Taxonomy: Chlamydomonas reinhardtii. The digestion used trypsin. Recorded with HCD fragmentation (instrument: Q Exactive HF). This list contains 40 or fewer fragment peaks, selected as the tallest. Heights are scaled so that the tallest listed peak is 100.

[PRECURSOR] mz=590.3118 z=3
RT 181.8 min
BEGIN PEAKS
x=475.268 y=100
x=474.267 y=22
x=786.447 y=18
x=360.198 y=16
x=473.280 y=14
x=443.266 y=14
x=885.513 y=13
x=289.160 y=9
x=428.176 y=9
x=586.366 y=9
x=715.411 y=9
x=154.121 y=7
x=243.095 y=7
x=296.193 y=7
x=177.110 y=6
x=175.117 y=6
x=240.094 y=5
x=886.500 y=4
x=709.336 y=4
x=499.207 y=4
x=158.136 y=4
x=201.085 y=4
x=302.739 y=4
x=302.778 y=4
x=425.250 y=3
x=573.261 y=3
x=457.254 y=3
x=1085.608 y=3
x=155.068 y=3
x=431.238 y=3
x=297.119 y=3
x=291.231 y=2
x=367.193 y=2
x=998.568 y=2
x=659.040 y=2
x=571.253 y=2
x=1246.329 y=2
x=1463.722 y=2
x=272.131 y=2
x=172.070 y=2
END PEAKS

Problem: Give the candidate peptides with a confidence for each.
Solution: [Acetyl]-AEQGAANSLVAELLAGGR
Reliability: almost certain

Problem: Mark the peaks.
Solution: 175.117: y1, 243.095: b2, 272.131: y3-NH3, 289.160: y3, 360.198: y4, 428.176: b4, 443.266: y9++, 473.280: y5, 499.207: b5, 586.366: y6, 715.411: y7, 786.447: y8, 885.513: y9, 1463.722: b15-NH3